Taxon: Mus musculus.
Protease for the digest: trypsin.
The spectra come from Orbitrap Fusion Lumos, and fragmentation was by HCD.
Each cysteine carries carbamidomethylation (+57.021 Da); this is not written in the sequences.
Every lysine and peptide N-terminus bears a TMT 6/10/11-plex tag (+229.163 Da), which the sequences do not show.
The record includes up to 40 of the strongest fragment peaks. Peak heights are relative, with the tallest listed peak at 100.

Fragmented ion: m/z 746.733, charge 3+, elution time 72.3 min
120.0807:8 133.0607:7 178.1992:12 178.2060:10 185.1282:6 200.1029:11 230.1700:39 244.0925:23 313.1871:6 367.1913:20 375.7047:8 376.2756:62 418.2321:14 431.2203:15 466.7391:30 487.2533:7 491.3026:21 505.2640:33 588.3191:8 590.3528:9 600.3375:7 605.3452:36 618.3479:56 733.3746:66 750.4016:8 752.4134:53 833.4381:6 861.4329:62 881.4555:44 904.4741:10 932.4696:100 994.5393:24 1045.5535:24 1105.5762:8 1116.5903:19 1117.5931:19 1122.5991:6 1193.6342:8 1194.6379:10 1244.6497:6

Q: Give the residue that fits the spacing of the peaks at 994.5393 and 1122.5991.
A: The distance between the peaks is 128.0598, which fits the residue mass of glutamine (Q), 128.0586.

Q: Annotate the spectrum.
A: y1 at 376.2756 | y2 at 491.3026 | y3 at 605.3452 | y4 at 752.4134 | y5 at 881.4555 | y6 at 994.5393 | y7 at 1122.5991 | y8 at 1193.6342 | b2 at 418.2321 | b3 at 505.2640 | b4 at 618.3479 | b5 at 733.3746 | b6 at 861.4329 | b7 at 932.4696 | b8 at 1045.5535 | b9 at 1116.5903 | b10 at 1244.6497 | y3-NH3 at 588.3191 | y7-NH3 at 1105.5762 | b3-H2O at 487.2533 | b4-H2O at 600.3375 | a4 at 590.3528 | a6 at 833.4381 | a7 at 904.4741 | int AL at 185.1282 | int QA at 200.1029 | int DQ at 244.0925 | int QAL at 313.1871 | imm. F at 120.0807 | whole tag at 230.1700 | b9+i at 1117.5931 | y8+i at 1194.6379

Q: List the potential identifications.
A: GMSIDQALAQLEFNDK, probability 0.99

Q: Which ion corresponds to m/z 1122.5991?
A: Ion y7 is the peak at m/z 1122.5991: the last 7 residues (QLEFNDK), charge 1+.